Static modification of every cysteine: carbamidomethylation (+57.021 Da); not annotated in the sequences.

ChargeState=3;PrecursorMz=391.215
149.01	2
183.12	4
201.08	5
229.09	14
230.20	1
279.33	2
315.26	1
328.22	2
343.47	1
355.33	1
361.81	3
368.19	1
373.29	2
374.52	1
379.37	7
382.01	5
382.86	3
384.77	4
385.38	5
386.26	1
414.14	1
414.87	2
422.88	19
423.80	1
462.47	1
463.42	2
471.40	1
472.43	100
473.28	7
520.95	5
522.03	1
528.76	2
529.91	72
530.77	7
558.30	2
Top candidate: IDVSAKGDAPAK
Posterior probability: 0.99
Chemical formula: C50H86N14O18
Calculated mass: 1170.6245 Da
Explained intensity: 74%
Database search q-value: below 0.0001
Residues whose order the peaks leave open: A5-K12
Explained peaks:
- 379.37: y8^2+
- 422.88: y9^2+
- 472.43: y10^2+
- 529.91: y11^2+
- 229.09: b2
- 328.22: b3

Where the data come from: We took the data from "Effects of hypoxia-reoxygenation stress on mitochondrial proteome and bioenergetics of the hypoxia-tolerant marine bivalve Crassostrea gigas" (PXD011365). The analysed material came from Magallana gigas. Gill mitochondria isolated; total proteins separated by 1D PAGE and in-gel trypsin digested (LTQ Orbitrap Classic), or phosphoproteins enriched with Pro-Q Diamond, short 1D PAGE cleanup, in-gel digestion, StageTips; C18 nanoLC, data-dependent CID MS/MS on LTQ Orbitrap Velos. Recorded for this sample: material: gill mitochondria; extract: phosphoprotein-enriched mitochondrial proteins. Digested with trypsin. Fragment m/z values are accurate only to about 0.5.